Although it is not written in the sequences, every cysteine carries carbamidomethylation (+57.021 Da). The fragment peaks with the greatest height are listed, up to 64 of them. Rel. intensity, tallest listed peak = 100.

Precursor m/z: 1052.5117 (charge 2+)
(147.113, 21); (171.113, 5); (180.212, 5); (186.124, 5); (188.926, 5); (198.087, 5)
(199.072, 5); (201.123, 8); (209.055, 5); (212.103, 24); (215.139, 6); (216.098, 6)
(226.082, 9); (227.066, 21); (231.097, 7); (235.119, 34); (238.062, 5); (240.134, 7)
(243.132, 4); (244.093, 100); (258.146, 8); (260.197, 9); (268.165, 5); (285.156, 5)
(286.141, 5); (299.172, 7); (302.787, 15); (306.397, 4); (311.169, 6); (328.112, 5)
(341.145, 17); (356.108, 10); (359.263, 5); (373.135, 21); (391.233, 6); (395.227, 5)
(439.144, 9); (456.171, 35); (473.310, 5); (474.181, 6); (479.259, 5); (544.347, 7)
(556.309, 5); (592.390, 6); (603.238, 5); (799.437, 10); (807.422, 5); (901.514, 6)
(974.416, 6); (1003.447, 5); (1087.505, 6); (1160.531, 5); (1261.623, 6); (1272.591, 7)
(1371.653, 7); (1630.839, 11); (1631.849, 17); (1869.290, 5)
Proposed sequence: DQETPNEDFKNELANVIK
Estimated probability: 90%
Modifications: none; Formula: C90H142N24O34; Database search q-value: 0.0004; Taxon: Saccharomyces cerevisiae; Precursor neutral mass: 2103.009 Da
Peak assignments: 147.11 -> y1, 260.20 -> y2, 359.26 -> y3, 473.31 -> y4, 544.35 -> y5, 1630.84 -> y14, 244.09 -> b2, 373.14 -> b3, 474.18 -> b4, 807.42 -> y14-NH3++, 226.08 -> b2-H2O, 227.07 -> b2-NH3, 356.11 -> b3-NH3, 456.17 -> b4-H2O, 216.10 -> a2, 212.10 -> PN internal, 215.14 -> EL-CO internal, 231.10 -> ET internal, 243.13 -> EL internal, 285.16 -> ANV internal, 299.17 -> LAN internal, 341.15 -> PNE internal, 603.24 -> PNEDF internal, 1631.85 -> y14 13C

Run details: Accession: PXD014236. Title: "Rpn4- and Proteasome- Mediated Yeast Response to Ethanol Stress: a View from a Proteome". The sample originates from Saccharomyces cerevisiae. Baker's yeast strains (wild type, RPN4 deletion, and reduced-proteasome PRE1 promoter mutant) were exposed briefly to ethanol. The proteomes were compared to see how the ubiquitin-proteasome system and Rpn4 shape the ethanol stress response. For digestion, trypsin was used. MS used: Q Exactive HF.